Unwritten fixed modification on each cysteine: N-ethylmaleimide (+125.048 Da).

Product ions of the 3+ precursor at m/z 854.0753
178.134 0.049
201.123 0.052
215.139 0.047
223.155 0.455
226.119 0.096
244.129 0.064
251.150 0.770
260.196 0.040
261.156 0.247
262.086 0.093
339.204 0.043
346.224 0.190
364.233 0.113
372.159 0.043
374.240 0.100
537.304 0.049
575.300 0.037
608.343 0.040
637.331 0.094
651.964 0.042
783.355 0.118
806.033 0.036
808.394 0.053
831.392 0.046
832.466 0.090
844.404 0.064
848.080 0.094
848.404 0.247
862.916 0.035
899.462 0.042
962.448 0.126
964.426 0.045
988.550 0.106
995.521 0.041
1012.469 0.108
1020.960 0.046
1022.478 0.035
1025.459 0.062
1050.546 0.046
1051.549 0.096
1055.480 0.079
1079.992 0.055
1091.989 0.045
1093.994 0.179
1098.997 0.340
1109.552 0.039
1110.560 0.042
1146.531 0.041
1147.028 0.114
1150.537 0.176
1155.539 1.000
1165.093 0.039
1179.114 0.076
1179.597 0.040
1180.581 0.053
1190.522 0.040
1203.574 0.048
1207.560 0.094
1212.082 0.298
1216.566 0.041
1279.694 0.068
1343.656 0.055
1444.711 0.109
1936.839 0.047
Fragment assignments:
- 261.156: y2 +NK
- 374.240: y3 +L
- 537.304: y4 +Y
- 608.343: y5 +A
- 1022.478: y7 +WC
- 783.355: y11++
- 962.448: y14++ +TKE
- 1055.480: y16++ +AD
- 1098.997: y17++ +S
- 1155.539: y18++ +L
- 1212.082: y19++ +L
- 808.394: y19+++
- 251.150: b2 +HL
- 364.233: b3 +L
- 637.331: b6 +SAD
- 995.521: b9 +TKE
- 862.916: b14++
- 1012.469: b16++ +CA
- 1093.994: b17++ +Y
- 1150.537: b18++ +L
- 1207.560: b19++ +N
- 244.129: y2-NH3
- 1146.531: y18-H2O++
- 1147.028: y18-NH3++
- 1203.574: y19-NH3++
- 346.224: b3-H2O
- 223.155: a2
- 848.080: precursor-H2O+++
- 848.404: precursor-NH3+++
- 201.123: internal-LS
Potential peptides:
1) HLLSADTKEEREEWCAYLNK (very strong, 99%)
Chemical formula: C112H170N30O37S
Theoretical neutral mass: 2559.2064 Da
Error: -0.9 ppm
Intensity explained: 74%
Backbone bonds with an ion: 13 of 19
Protein: Anillin (scra, Q9V4P1)
Protein positions: 1208-1227
Protein's organism: Drosophila melanogaster
Residues whose order the peaks leave open: A5-D6, T7-E9, E10-E13

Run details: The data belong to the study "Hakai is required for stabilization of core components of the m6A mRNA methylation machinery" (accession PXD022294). Sample species: Drosophila melanogaster. Sample details: strain: S2R+; material: cells; genotype: control knockdown (lacZ dsRNA). The proteins underwent trypsin digestion. Fragmentation by HCD; spectra measured on Q Exactive Plus.